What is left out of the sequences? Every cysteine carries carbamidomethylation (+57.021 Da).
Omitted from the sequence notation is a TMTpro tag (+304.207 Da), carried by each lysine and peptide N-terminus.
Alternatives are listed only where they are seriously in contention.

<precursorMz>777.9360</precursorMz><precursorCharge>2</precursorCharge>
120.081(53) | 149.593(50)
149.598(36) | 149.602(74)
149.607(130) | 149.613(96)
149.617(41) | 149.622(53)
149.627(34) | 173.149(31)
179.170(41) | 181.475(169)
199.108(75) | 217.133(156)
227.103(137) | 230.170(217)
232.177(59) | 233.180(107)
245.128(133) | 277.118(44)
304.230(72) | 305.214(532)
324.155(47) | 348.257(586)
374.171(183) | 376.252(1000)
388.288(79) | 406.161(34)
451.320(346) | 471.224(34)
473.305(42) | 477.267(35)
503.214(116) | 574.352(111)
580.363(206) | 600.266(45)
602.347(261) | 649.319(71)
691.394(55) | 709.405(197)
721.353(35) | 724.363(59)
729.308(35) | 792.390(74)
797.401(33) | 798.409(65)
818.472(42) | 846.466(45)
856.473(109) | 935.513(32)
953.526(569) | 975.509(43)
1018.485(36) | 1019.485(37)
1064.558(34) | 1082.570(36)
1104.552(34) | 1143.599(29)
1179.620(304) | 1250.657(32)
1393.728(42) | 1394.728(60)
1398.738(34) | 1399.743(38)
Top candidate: APEPFEEK (secure)
Modifications: only the fixed ones; Elemental formula: C59[13C]14H113N11[15N]4O21; Calculated mass: 1553.8587 Da; Precursor mass error: -0.8 ppm; Bond coverage: 7 of 7; Source protein: Large ribosomal subunit protein uL2m (Mrpl2, Q9D773); Residues: 119-126
Matched peaks: F immonium at 120.081 | int PE-CO at 199.108 | int PF-CO at 217.133 | int PE at 227.103 | int PF at 245.128 | int FE at 277.118 | cleaved tag at 305.214 | int PEP at 324.155 | a1+ at 348.257 | int EPF at 374.171 | b1+ at 376.252 | int FEE at 406.161 | y1+ at 451.320 | int PEPF at 471.224 | b2+ at 473.305 | y5++ at 477.267 | int EPFE at 503.214 | a3+ at 574.352 | y2+ at 580.363 | int PEPFE at 600.266 | b3+ at 602.347 | y3-H2O+ at 691.394 | y3+ at 709.405 | int PEPFEE at 729.308 | a5+ at 818.472 | b5+ at 846.466 | y4+ at 856.473 | y5-H2O+ at 935.513 | y5+ at 953.526 | b6+ at 975.509 | y6-H2O+ at 1064.558 | y6+ at 1082.570 | b7+ at 1104.552 | y7+ at 1179.620

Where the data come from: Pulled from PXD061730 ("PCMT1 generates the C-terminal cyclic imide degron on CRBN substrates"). The study covers Homo sapiens and Mus musculus. Recorded for this sample: run type: fraction series; material: hippocampus; tmt channels: wild type and Crbn knockout mice (4 each); fraction: 14. The sample was digested using trypsin. For these measurements the instrument was Orbitrap Eclipse and fragmentation was done by HCD.